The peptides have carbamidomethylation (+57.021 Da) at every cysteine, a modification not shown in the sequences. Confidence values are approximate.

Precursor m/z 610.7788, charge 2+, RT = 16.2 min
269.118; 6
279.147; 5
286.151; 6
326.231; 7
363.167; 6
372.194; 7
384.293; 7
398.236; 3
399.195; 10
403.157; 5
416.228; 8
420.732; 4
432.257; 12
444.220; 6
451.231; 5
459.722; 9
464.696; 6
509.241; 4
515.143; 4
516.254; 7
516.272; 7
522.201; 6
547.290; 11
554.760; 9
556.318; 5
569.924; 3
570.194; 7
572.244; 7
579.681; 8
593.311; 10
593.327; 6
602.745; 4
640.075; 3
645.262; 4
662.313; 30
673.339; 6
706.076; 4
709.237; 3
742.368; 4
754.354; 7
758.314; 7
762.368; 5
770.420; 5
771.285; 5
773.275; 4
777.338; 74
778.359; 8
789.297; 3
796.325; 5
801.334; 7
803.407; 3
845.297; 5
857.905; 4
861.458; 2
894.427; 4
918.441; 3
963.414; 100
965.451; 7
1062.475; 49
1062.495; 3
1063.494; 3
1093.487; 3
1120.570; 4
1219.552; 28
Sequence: SAVWDDDAVSR
Estimated probability: 0.99
Modifications: none
Chemical formula: C51H77N15O20
Monoisotopic mass: 1219.5469 Da
Explained intensity: 42%
Bond coverage: 6 of 10
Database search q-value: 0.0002
Neutral mass: 1219.543 Da
Residues the ladder does not order: S1-A2, A8-R11
Assignments: 432.257 y4, 547.290 y5, 662.313 y6, 777.338 y7, 963.414 y8, 1062.495 y9, 444.220 b4, 789.297 b7, 771.285 b7-H2O, 416.228 a4, 1063.494 y9+i

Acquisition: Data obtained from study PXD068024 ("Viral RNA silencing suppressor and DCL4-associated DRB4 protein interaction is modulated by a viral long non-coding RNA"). Sample: Nicotiana benthamiana. Experimental condition: material: leaf; treatment: TurboID-EYFP-p14 (bait); extract: streptavidin enrichment of biotinylated proteins; dose: 200 µM biotin; time: 40 h post-infiltration plus 6 h biotin; method: timsTOF Pro 2, DDA. The enzyme used for digestion was trypsin.